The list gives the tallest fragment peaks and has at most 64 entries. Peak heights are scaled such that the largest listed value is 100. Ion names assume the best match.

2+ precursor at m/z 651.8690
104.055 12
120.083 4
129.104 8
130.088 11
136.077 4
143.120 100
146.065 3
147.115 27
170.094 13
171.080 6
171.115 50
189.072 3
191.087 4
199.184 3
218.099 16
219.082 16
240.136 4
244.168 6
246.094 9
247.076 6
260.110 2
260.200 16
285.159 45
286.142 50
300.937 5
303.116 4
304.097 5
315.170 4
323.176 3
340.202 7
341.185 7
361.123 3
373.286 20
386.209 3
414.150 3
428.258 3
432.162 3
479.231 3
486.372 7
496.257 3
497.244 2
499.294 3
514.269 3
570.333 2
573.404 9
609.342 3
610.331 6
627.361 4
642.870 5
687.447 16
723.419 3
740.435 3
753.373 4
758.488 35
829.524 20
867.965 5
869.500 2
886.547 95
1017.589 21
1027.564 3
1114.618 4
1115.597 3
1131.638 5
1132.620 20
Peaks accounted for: 147.115 [y(1) +K]; 260.200 [y(2) +I]; 373.286 [y(3) +L]; 486.372 [y(4) +I]; 573.404 [y(5) +S]; 687.447 [y(6) +N]; 758.488 [y(7) +A]; 829.524 [y(8) +A]; 886.547 [y(9) +G]; 1017.589 [y(10) +M]; 1132.620 [y(11) +N(deam)]; 171.115 [b(2) +GI]; 286.142 [b(3) +N(deam)]; 129.104 [y(1)-H2O]; 130.088 [y(1)-NH3]; 1115.597 [y(11)-NH3]; 143.120 [a(2)]; 189.072 [int. MG]; 219.082 [int. N(deam)M-CO]; 247.076 [int. N(deam)M]; 260.110 [int. MGA]; 315.170 [int. NSI]; 386.209 [int. ANSI]; 428.258 [int. NSIL]; 104.055 [imm. M]
Plausible peptides:
- GIN(deam)MGAANSILIK (almost certain, 98%)
PTMs: deamidation on N3
Chemical formula: C56H99N15O18S
Theoretical neutral mass: 1301.7013 Da
Mass error: +17.0 ppm
Observed mass: 1301.723 Da
Residues whose order the peaks leave open: G1-I2

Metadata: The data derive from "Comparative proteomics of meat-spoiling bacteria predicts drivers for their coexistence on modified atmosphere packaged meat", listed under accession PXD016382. Sample details: material: bacterial cells; medium: meat simulation medium; time: exponential growth phase. The sample was digested using trypsin. Precursors were fragmented using HCD; instrument: Q Exactive HF-X.